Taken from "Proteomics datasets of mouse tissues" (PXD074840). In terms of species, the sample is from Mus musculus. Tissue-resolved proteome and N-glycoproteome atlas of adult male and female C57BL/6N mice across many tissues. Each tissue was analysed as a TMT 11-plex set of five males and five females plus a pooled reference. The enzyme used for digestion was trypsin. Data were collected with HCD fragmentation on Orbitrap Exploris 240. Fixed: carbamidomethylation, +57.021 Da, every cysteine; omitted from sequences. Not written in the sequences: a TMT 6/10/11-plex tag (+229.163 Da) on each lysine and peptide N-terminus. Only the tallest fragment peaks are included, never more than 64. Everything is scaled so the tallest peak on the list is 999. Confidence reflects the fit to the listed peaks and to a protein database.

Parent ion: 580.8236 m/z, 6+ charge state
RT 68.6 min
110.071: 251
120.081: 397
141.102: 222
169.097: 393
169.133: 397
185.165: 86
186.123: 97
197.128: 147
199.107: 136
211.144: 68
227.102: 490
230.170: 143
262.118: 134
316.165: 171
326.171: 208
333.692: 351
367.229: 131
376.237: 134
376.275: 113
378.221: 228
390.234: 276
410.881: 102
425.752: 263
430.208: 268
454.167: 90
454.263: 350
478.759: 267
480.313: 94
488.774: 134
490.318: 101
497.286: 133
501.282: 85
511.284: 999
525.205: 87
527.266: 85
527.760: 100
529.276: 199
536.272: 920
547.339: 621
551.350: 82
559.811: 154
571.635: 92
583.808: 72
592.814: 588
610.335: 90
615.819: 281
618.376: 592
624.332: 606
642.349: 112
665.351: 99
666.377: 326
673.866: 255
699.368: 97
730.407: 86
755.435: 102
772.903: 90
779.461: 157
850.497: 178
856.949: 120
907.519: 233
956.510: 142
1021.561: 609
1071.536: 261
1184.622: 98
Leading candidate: HIADLAGNPEVILPVPAFNVINGGSHAGNK (99%)
Mods: only the fixed ones; Molecular formula: C151[13C]8H253N41[15N]2O44; Precursor mass error: -3.2 ppm; Intensity explained: 77%; Bond coverage: 18 of 29; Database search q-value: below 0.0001; Neutral mass: 3478.898 Da; Residues whose order the peaks leave open: L13-N22, G23-S25
Fragment assignments: 511.284 is b8++, 547.339 is y3, 1021.561 is b8, 624.332 is b10++, 618.376 is y4, 227.102 is PE internal, 120.081 is imm F, 169.133 is PV-CO internal, 169.097 is PA internal, 333.692 is b4++, 454.263 is b7++, 666.377 is b4, 615.819 is b10-NH3++, 390.234 is b5++, 430.208 is PAFN internal, 478.759 is y8++, 425.752 is b6++, 673.866 is b11++, 110.071 is imm H, 907.519 is b7, 378.221 is y5++, 141.102 is PA-CO internal, 326.171 is PEV internal, 529.276 is PAFNV internal, 850.497 is b6, 316.165 is PAF internal, 779.461 is b5, 559.811 is b9++, 197.128 is PV internal, 230.170 is cleaved tag, 956.510 is y8, 199.107 is PE-CO internal, 262.118 is FN internal, 367.229 is b1, 376.275 is y1, 755.435 is y5, 490.318 is y2, 665.351 is b11-NH3++, 480.313 is b2, 730.407 is b12++, 527.266 is y9-NH3++, 551.350 is b3, 583.808 is y10-NH3++, 211.144 is LP internal